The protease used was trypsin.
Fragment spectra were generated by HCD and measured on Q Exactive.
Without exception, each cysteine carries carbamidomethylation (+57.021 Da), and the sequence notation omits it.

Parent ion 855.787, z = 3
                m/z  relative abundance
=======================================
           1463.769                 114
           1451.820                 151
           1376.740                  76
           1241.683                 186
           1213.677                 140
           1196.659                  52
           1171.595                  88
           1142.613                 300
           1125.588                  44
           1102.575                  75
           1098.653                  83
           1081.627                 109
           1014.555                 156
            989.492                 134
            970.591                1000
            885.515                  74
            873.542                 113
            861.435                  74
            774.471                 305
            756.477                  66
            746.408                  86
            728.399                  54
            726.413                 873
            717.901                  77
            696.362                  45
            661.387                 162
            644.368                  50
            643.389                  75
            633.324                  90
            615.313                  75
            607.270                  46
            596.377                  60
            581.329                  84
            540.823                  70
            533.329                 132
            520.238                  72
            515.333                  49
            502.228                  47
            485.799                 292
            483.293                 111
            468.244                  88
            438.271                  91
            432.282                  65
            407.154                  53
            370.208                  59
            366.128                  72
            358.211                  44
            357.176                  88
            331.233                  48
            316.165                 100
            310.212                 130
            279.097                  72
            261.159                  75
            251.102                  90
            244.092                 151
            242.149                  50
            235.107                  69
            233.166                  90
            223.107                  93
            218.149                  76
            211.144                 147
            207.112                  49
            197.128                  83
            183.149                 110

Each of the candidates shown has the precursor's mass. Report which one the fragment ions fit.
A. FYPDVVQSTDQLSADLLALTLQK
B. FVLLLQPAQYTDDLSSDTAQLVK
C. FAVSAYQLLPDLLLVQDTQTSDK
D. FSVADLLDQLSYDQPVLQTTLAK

Answer: D, FSVADLLDQLSYDQPVLQTTLAK. Series b and y, matched ions: 1 for A, 0 for B, 0 for C and 20 for D.

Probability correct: 99%
Annotated peaks:
* 197.128 = internal PV
* 207.112 = a2
* 218.149 = y2
* 223.107 = internal SY-CO
* 235.107 = b2
* 242.149 = internal QL
* 244.092 = internal DQ
* 251.102 = internal SY
* 279.097 = internal YD
* 310.212 = internal PVL
* 316.165 = b3-H2O
* 331.233 = y3
* 357.176 = internal LDQ
* 366.128 = internal SYD
* 407.154 = internal YDQ
* 432.282 = y4
* 438.271 = internal QPVL
* 485.799 = y9++
* 502.228 = b5-H2O
* 520.238 = b5
* 533.329 = y5
* 540.823 = y10-H2O++
* 615.313 = b6-H2O
* 633.324 = b6
* 661.387 = y6
* 728.399 = b7-H2O
* 746.408 = b7
* 774.471 = y7
* 861.435 = b8
* 873.542 = y8
* 970.591 = y9
* 989.492 = b9
* 1014.555 = y18-H2O++
* 1081.627 = y10-NH3
* 1098.653 = y10
* 1102.575 = b10
* 1171.595 = b11-H2O
* 1196.659 = y11-NH3
* 1213.677 = y11
* 1376.740 = y12
* 1463.769 = y13
Probable co-eluting peptide: FLPLVQEELQNLLR (2+), giving b2 261.159, b3 358.211, y4 515.333, y5 643.389, y7 885.515, y9 1142.613, y10 1241.683, y12 1451.820